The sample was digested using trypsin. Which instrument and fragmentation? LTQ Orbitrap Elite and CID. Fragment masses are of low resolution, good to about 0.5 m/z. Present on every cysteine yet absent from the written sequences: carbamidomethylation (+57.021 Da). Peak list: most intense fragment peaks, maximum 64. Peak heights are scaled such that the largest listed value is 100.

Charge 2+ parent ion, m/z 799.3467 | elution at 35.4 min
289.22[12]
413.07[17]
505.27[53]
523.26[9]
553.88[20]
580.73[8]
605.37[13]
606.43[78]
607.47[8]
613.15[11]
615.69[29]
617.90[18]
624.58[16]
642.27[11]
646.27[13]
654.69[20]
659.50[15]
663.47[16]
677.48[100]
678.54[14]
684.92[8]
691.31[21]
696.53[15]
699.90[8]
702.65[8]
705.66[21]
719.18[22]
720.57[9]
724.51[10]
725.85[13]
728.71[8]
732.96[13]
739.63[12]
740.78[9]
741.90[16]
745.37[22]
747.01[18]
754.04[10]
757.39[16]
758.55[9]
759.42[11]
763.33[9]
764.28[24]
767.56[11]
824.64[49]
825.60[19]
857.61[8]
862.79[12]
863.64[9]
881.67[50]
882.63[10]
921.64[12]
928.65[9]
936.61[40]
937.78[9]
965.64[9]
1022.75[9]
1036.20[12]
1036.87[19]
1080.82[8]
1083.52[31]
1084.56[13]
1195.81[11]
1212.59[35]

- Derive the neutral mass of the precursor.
  1596.679 Da, calculated as (m/z − 1.00728) × 2.

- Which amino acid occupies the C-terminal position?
  Arginine, symbol R.

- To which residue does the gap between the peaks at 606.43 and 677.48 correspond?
  The difference is 71.05, which corresponds to alanine (A), residue mass 71.04.

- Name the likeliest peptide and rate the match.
  ASNLEM[Oxidation]CVATSENR, very high

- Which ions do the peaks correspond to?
  m/z 289.22: y2
m/z 505.27: y4
m/z 606.43: y5
m/z 607.47: y5 iso1
m/z 659.50: y6-H2O
m/z 663.47: y11++
m/z 677.48: y6
m/z 678.54: y6 iso1
m/z 720.57: y12++
m/z 921.64: b8
m/z 936.61: y8
m/z 937.78: y8 iso1
m/z 1083.52: y9
m/z 1084.56: y9 iso1
m/z 1212.59: y10